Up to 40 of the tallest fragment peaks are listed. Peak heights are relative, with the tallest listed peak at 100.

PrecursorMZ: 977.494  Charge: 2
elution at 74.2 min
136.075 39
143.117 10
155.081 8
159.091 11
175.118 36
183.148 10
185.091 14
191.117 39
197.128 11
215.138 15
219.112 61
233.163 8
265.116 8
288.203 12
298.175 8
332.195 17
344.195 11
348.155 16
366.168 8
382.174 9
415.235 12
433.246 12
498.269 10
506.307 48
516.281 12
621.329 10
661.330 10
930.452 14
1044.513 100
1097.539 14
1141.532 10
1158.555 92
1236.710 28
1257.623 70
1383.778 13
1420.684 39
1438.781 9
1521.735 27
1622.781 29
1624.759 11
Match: AFITTYVNPYYDAFIR
Confidence: 99%
Elemental formula: C95H132N20O25 | Calculated monoisotopic mass: 1952.9672 Da | Backbone bonds with an ion: 11 of 15 | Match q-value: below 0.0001 | Organism: Phaeodactylum tricornutum | Precursor neutral mass: 1952.973 Da | Order not shown by the fragments: A1-F2, P9-Y11, A13-F14
Peaks accounted for:
175.118	y1
288.203	y2
506.307	y4
621.329	y5
1044.513	y8
1158.555	y9
1257.623	y10
1420.684	y11
1521.735	y12
1622.781	y13
219.112	b2
332.195	b3
433.246	b4
1141.532	y9-NH3
415.235	b4-H2O
516.281	b5-H2O
191.117	a2
197.128	int(IT-H2O)
215.138	int(IT)
265.116	int(TY)
348.155	int(TTY-H2O)
366.168	int(TTY)
136.075	imm Y

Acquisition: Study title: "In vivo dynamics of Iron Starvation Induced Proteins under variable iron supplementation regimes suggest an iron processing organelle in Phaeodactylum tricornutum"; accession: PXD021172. This sample is of Phaeodactylum tricornutum origin. The sample: material: cells. Cleaved with trypsin. Note that the instrument was Q Exactive Plus.